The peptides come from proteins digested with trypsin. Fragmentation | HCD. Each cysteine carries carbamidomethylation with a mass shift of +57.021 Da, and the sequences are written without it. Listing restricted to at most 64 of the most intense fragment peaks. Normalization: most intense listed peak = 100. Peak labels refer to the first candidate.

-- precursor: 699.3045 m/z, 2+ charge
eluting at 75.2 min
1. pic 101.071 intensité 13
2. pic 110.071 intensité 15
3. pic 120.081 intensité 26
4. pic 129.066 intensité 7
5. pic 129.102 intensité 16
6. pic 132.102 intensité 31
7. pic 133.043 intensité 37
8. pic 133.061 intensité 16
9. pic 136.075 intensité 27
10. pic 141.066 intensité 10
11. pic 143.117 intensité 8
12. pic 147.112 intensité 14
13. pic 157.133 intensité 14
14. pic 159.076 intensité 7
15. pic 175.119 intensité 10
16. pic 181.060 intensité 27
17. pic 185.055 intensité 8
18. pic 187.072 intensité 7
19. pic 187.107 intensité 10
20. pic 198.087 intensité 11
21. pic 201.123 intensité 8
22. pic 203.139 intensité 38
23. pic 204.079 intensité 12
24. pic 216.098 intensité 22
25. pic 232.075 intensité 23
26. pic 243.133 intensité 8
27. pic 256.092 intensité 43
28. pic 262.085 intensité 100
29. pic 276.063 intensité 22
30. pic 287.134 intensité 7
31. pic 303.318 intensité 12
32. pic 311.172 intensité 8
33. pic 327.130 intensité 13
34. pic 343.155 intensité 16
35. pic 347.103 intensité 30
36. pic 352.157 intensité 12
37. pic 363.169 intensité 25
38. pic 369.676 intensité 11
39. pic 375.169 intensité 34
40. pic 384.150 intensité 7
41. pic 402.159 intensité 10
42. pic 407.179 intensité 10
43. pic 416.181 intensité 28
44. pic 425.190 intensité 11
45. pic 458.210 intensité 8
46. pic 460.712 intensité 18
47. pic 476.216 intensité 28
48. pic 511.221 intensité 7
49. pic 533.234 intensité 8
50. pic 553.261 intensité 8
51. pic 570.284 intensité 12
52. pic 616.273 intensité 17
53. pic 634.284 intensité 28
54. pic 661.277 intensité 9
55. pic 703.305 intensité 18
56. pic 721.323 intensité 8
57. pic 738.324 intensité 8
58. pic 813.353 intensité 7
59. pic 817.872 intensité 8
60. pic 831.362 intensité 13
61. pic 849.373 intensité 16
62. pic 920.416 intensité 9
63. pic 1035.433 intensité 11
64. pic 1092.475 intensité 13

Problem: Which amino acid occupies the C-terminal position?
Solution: Residue: leucine or isoleucine (L/I).

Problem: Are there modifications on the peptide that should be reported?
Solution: Yes. Modification list: oxidation on M2.

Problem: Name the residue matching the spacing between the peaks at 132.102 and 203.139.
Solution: They sit 71.037 apart, and that matches alanine (A) (residue mass 71.037).

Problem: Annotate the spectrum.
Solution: 262.085 = b2+, 203.139 = y2+, 133.043 = imm C(cam), 375.169 = b3+, 132.102 = y1+, 347.103 = internal ADC, 476.216 = b4+, 634.284 = b6+, 363.169 = y3+, 703.305 = b7-H2O+, 616.273 = b6-H2O+, 849.373 = b8+, 831.362 = b8-H2O+, 101.071 = imm Q, 570.284 = b6-CH4SO+, 1035.433 = b10+, 198.087 = b2-CH4SO+, 402.159 = internal SQAD, 920.416 = b9+, 721.323 = b7+, 533.234 = b5+, 311.172 = b3-CH4SO+, 458.210 = b4-H2O+, 287.134 = internal SQA

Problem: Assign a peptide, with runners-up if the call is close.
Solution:
#1 NM(ox)ITGTSQADCAI - 99%

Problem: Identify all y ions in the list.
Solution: y1, y2 and y3.

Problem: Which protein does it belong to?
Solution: Elongation factor 1-alpha 1 (TEF1, P0CY35, Candida albicans), residues 101 to 113.